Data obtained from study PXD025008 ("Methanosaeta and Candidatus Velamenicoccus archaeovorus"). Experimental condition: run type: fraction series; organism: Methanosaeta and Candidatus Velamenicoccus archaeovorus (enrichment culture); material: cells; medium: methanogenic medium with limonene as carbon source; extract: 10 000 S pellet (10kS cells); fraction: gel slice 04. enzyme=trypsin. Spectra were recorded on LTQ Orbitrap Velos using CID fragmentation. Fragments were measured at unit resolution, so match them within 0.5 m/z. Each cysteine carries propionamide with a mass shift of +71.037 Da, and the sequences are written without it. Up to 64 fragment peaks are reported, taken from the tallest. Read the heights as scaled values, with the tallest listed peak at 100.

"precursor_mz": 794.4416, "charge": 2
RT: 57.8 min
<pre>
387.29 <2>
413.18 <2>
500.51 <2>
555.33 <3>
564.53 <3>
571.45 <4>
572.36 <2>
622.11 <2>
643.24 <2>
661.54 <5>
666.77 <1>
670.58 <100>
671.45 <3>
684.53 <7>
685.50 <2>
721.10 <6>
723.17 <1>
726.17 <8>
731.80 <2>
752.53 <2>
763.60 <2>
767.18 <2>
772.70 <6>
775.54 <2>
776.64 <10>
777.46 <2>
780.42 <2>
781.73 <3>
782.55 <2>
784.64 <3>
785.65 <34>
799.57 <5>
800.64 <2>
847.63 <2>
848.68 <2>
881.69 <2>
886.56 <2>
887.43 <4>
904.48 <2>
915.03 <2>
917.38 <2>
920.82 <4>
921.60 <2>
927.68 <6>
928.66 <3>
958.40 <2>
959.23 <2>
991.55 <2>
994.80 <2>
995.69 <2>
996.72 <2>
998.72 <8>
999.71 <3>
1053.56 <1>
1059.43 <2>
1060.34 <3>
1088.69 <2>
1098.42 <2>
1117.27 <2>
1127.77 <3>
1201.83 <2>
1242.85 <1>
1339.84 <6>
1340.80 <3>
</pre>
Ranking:
* FTPDEAKDLAIVLR (firm)
PTMs: none; Bond coverage: 10 of 13; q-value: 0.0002; Precursor neutral mass: 1586.869 Da; Residues whose order the peaks leave open: A10-I11, V12-R14
Identified fragments:
<pre>
387.29 <2> y3
413.18 <2> none
500.51 <2> none
555.33 <3> none
564.53 <3> y10^2
571.45 <4> y5
572.36 <2> none
622.11 <2> y11^2
643.24 <2> none
661.54 <5> none
666.77 <1> none
670.58 <100> y12^2
671.45 <3> none
684.53 <7> y6
685.50 <2> y6+i
721.10 <6> y13^2
723.17 <1> none
726.17 <8> none
731.80 <2> none
752.53 <2> none
763.60 <2> none
767.18 <2> none
772.70 <6> none
775.54 <2> none
776.64 <10> none
777.46 <2> none
780.42 <2> none
781.73 <3> none
782.55 <2> none
784.64 <3> none
785.65 <34> precursor-H2O^2
799.57 <5> y7
800.64 <2> y7+i
847.63 <2> none
848.68 <2> none
881.69 <2> none
886.56 <2> none
887.43 <4> b8-NH3
904.48 <2> b8
915.03 <2> none
917.38 <2> none
920.82 <4> none
921.60 <2> none
927.68 <6> y8
928.66 <3> y8+i
958.40 <2> none
959.23 <2> none
991.55 <2> none
994.80 <2> none
995.69 <2> none
996.72 <2> none
998.72 <8> y9
999.71 <3> y9+i
1053.56 <1> none
1059.43 <2> none
1060.34 <3> none
1088.69 <2> none
1098.42 <2> none
1117.27 <2> none
1127.77 <3> y10
1201.83 <2> none
1242.85 <1> none
1339.84 <6> y12
1340.80 <3> y12+i
</pre>